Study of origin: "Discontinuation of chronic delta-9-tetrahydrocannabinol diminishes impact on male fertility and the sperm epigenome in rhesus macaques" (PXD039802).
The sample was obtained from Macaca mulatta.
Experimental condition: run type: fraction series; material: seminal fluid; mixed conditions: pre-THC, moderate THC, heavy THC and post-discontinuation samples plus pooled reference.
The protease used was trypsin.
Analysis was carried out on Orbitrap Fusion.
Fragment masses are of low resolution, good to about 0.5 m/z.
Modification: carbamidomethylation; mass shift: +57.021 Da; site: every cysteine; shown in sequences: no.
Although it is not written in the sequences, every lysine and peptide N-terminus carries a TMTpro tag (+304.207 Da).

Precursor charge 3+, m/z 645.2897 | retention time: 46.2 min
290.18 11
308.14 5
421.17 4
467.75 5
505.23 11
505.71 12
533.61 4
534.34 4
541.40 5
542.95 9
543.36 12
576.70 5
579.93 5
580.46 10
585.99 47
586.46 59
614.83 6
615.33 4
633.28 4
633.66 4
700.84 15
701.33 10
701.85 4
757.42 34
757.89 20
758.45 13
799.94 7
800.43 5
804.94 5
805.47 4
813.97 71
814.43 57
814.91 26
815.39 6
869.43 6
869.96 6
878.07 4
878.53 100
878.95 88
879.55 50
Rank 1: VHTECCHGDLLEC (firm, 99%)
PTMs: only the fixed ones; Calculated monoisotopic mass: 1932.8453 Da; Mass error: +1.0 ppm; Share of listed intensity explained: 43%; Precursor neutral mass: 1932.847 Da; Order taken from the database: V1-H2, T3-H7, G8-D9
Ion assignments: 878.53: b12++, 813.97: b11++, 585.99: b12+++, 757.42: b10++, 700.84: b9++, 543.36: b11+++, 290.18: y2-H2O, 505.23: b10+++ or y12-H2O+++, 614.83: b7++, 308.14: y2, 541.40: b2, 421.17: y3, 534.34: y4